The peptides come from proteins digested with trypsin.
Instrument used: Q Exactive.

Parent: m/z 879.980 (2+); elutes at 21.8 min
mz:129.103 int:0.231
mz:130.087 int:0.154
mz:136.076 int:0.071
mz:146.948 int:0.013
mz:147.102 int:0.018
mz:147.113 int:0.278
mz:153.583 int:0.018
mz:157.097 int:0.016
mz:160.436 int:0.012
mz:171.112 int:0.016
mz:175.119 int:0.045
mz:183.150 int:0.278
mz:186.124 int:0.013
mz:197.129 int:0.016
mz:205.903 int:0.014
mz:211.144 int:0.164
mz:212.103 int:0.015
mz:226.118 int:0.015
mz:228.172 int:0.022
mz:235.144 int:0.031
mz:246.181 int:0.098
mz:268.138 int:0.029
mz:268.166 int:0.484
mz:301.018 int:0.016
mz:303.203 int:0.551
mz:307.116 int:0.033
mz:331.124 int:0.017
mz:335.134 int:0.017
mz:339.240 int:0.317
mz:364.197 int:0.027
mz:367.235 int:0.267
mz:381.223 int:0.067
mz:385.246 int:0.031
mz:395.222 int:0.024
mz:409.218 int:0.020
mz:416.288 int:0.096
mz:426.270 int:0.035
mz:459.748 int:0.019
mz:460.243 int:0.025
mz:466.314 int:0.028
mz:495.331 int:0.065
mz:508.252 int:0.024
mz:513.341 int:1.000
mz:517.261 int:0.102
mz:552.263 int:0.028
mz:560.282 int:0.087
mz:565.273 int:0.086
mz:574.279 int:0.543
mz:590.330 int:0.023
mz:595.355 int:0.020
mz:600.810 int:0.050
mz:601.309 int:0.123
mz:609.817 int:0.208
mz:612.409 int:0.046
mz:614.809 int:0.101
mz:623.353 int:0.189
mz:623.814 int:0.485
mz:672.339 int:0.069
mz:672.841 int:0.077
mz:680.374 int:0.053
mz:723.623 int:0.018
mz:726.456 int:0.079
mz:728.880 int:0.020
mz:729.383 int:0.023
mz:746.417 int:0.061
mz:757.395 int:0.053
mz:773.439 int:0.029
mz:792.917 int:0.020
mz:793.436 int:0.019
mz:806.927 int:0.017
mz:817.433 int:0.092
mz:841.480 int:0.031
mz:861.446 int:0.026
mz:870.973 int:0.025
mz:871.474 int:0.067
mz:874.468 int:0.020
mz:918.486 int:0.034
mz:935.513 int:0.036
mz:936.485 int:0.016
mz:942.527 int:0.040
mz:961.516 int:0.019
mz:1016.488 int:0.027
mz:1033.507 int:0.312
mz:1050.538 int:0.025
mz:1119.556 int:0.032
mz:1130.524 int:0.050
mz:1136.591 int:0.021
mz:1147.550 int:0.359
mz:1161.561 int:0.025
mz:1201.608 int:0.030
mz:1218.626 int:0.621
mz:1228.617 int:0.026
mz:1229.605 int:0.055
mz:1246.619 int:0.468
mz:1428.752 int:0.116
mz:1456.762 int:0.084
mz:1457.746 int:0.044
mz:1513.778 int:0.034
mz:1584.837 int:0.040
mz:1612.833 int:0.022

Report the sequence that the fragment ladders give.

The neutral mass of the precursor (m/z 879.980, 2+) is 1757.945 Da.

Reading from the C-terminal end, the y series starts at water plus a proton (19.018):
y1 147.113: +128.095 = K
y2 246.181: +99.068 = V
y3 303.203: +57.022 = G
y4 416.288: +113.085 = L/I
y5 513.341: +97.053 = P
y6 612.409: +99.068 = V
y7 726.456: +114.047 = N
y8 841.480: +115.024 = D
y9 942.527: +101.047 = T
The gap from the last y ion to the whole peptide (MH+) is 816.43, which corresponds to an unassigned stretch

For the b series, read from the N-terminus and start from a proton (1.007):
b ion 381.223: +380.216 = an unassigned stretch
b ion 623.353: +242.130 = possibly E + L/I, or K + N (order not shown)
b ion 680.374: +57.021 = G
b ion 817.433: +137.059 = H
b ion 918.486: +101.053 = T
b ion 1033.507: +115.021 = D
b ion 1147.550: +114.043 = N
b ion 1246.619: +99.069 = V
b ion 1456.762: +210.143 = possibly L/I + P (order not shown)
b ion 1513.778: +57.016 = G
b ion 1612.833: +99.055 = V
MH+ - H2O - last b ion: 128.11 = K

From these steps alone: (380.216 Da)(242.130 Da)GHTDNVPLGVK. Any L could be I.

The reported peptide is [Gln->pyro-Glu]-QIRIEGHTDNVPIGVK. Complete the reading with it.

[Gln->pyro-Glu]-QIR accounts for the 380.216 gap (calc. 380.217).
IE accounts for the 242.130 gap (calc. 242.127).
Whole peptide: calculated 1757.942 Da, measured 1757.945.

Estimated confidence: confident
Fragment ions: y1 = 147.113 | y2 = 246.181 | y3 = 303.203 | y4 = 416.288 | y5 = 513.341 | y6 = 612.409 | y7 = 726.456 | y8 = 841.480 | y9 = 942.527 | b3 = 381.223 | b5 = 623.353 | b6 = 680.374 | b7 = 817.433 | b8 = 918.486 | b8++ = 459.748 | b9 = 1033.507 | b9++ = 517.261 | b10 = 1147.550 | b10++ = 574.279 | b11 = 1246.619 | b11++ = 623.814 | b12++ = 672.339 | b13 = 1456.762 | b13++ = 728.880 | b14 = 1513.778 | b14++ = 757.395 | b15 = 1612.833 | b15++ = 806.927 | y1-H2O = 129.103 | y1-NH3 = 130.087 | y2-H2O = 228.172 | b3-NH3 = 364.197 | b9-NH3 = 1016.488 | b9-H2O++ = 508.252 | b10-NH3 = 1130.524 | b10-H2O++ = 565.273 | b11-H2O = 1228.617 | b11-H2O++ = 614.809 | a2 = 197.129 | a5 = 595.355 | a10 = 1119.556 | a11 = 1218.626 | a13 = 1428.752 | parent-H2O++ = 870.973 | parent-NH3++ = 871.474 | int GV = 157.097 | int IG = 171.112 | int PI-CO = 183.150 | int PI = 211.144 | int PIG = 268.166 | int TDN = 331.124 | int VPIG = 367.235 | b12++ 13C = 672.841 | b13++ 13C = 729.383